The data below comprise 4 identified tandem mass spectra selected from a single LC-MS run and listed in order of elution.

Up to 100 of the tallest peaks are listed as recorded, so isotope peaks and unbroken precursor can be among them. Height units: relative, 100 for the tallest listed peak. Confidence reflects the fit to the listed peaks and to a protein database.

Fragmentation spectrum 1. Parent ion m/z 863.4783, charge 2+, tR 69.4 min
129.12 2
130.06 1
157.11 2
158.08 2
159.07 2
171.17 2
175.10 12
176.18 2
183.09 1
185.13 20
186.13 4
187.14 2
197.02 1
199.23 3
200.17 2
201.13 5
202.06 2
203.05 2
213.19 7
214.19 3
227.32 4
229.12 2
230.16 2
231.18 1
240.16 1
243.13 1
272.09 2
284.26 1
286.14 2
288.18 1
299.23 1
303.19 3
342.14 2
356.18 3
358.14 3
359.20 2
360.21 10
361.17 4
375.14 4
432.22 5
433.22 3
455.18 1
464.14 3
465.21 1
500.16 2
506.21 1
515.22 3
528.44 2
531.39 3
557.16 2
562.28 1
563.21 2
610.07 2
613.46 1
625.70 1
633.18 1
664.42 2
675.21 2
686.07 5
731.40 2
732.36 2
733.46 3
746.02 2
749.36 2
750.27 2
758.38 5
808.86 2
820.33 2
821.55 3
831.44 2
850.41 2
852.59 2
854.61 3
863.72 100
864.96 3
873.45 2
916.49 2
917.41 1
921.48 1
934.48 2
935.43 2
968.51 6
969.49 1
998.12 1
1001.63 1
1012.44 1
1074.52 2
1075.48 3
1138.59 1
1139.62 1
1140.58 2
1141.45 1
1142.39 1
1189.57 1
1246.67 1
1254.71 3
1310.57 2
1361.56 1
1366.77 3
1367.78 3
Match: ILEVIERDGLLDNAR (confidence 99%)
Intensity explained: 21%; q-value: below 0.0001
Annotation: 157.11 y1-H2O, 158.08 y1-NH3, 175.10 y1, 199.23 a2, 229.12 y2-NH3, 342.14 y3-H2O, 356.18 b3, 360.21 y3, 455.18 b4, 506.21 y9-H2O^2+, 515.22 y9^2+, 686.07 y12^2+, 758.38 y7, 854.61 p-H2O^2+, 873.45 y8, 968.51 b8, 969.49 b8 isotope, 1012.44 y9-NH3, 1138.59 b10, 1140.58 y10-H2O, 1141.45 y10-H2O isotope, 1366.77 b12, 1367.78 b12 isotope

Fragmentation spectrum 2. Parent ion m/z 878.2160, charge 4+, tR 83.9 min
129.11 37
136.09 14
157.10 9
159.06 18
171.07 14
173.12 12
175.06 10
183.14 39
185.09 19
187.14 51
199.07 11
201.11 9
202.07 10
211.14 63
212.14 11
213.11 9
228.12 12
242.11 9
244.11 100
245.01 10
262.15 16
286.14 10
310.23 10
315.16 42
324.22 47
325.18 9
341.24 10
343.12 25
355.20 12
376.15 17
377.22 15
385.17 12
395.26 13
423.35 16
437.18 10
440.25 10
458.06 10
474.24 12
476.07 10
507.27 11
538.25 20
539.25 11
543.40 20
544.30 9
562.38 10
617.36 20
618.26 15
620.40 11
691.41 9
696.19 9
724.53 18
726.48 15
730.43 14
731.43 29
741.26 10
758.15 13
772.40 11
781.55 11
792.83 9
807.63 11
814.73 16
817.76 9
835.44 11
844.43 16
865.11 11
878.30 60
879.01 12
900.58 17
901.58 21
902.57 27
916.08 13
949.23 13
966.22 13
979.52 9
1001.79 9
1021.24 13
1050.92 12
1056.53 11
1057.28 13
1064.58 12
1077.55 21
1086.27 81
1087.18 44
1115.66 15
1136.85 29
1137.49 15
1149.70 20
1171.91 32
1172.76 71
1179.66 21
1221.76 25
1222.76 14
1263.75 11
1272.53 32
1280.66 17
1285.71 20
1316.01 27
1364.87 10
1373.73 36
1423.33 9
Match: DAGVPLIVDSTVATPALC(+57.02)RPIEHGADIVVHSATK (confidence 99%)
Intensity explained: 28%; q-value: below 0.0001
Annotation: 129.11 y1-H2O, 159.06 a2, 187.14 b2, 244.11 b3, 343.12 b4, 440.25 b5, 543.40 y5, 544.30 y5 isotope, 724.53 y7-NH3 or y20^3+, 1086.27 y20^2+, 1136.85 y21^2+, 1149.70 b12-H2O, 1171.91 y22^2+, 1221.76 y23^2+, 1272.53 y24^2+, 1316.01 y25^2+

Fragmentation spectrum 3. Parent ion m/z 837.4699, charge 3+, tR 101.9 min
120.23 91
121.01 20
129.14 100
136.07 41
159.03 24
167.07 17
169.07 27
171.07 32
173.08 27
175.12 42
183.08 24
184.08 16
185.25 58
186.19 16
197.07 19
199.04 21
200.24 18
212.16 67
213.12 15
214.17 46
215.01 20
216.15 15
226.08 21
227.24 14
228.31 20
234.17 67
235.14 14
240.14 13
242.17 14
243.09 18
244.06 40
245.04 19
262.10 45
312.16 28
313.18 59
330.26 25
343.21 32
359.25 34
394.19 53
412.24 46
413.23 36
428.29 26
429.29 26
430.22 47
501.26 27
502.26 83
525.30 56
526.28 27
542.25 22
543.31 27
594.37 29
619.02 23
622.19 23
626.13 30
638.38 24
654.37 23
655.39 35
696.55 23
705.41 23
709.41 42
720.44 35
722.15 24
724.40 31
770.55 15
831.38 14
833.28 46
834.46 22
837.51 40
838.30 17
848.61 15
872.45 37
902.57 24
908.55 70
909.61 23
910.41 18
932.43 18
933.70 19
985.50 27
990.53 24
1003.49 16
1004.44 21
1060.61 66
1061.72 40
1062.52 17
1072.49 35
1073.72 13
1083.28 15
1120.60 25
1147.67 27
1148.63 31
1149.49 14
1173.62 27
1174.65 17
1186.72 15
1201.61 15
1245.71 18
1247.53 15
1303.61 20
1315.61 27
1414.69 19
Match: AKPGASVLIAPNFAIGAVLSMHFAK (confidence 99%)
Intensity explained: 25%; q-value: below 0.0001
Annotation: 120.23 immonium F, 129.14 y1-H2O, 183.08 b2-NH3 or y3^2+, 502.26 y4, 696.55 y13^2+, 720.44 y6, 724.40 b8, 833.28 y7, 834.46 y7 isotope, 908.55 b10, 909.61 b10 isotope, 932.43 y8, 985.50 y9-H2O, 1003.49 y9, 1060.61 y10, 1061.72 y10 isotope, 1173.62 y11, 1174.65 y11 isotope

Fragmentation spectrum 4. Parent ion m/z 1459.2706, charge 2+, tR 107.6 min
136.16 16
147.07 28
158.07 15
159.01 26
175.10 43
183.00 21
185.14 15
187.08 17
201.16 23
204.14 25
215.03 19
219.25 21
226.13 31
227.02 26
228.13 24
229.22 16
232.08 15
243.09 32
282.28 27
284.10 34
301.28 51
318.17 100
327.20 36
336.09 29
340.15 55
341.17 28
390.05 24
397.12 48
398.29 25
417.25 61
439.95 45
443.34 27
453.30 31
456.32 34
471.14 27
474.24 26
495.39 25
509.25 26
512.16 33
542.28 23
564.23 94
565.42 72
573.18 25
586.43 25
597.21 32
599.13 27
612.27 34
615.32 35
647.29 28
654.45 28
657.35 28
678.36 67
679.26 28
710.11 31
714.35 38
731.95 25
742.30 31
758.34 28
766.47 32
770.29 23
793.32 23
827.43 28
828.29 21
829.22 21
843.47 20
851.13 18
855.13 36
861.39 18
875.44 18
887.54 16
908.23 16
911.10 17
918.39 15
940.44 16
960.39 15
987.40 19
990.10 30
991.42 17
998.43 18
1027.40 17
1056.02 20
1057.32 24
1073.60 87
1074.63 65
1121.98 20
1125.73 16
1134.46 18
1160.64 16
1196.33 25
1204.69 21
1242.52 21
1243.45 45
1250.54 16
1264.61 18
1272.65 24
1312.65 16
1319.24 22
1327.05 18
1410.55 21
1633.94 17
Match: ALAAGASTAMLGSLLAGTAESPGELIFVNGK (confidence 90%)
Intensity explained: 25%; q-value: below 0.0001
Annotation: 147.07 y1, 185.14 b2, 187.08 y2-NH3, 204.14 y2, 318.17 y3, 327.20 b4, 417.25 y4, 542.28 b7, 564.23 y5, 615.32 a8, 714.35 b9, 827.43 b10-H2O, 940.44 b11-H2O, 1073.60 y10, 1074.63 y10 isotope, 1160.64 y11, 1272.65 y12-NH3

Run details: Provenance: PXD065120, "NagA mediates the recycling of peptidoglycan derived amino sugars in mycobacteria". The sample was taken from Mycolicibacterium smegmatis. Cells grown in 7H9 to OD600 0.8, lysed by lysozyme, bead-beating and sonication; proteins run briefly on SDS-PAGE, in-gel trypsin digestion; nanoLC on Orbitrap Fusion, HCD, label-free. Sample details: material: whole cells; medium: Middlebrook 7H9; time: mid-exponential phase (OD600 0.8); genotype: nagA deletion mutant. The digest was prepared with trypsin. Acquisition instrument: Orbitrap Fusion. Fragment masses are of low resolution, good to about 0.5 m/z.